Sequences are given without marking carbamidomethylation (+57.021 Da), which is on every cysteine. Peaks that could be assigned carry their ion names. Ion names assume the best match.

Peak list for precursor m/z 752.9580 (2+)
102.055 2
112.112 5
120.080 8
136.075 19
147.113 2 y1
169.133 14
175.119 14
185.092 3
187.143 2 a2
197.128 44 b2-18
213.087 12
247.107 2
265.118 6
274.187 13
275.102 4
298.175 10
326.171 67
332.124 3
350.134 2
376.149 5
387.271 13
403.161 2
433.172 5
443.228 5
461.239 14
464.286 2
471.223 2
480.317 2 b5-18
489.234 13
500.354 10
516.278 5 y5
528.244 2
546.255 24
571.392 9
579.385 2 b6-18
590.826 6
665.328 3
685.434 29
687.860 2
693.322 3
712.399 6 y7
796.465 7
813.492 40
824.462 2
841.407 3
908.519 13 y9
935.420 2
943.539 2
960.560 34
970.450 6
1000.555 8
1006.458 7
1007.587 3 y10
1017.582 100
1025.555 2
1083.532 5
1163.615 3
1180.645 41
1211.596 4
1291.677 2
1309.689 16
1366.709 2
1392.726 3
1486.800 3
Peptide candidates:
#1 TIGLLVPVPVPNASK	strong, 90%
Modified residues: none
Elemental formula: C70H121N17O19
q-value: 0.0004
Protein match: Nuclear pore complex protein Nup188b (NbNup188b, W6JJ93)
Residues: 1384-1398
Residues whose order the peaks leave open: T1-L5, P7-V8, P9-V10, P11-S14

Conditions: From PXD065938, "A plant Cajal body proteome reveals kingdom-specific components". The sample originates from Nicotiana benthamiana. Sample details: material: leaf nuclear fractions and isolated Cajal bodies; extract: fluorescence-activated sorted nuclei and particles, crosslink reversed; method: label-free, Orbitrap Exploris 480, top20 HCD; pooled peak list. Proteolysis: trypsin. Multiply charged fragments may be listed at their singly charged m/z, since the data were charge-deconvoluted.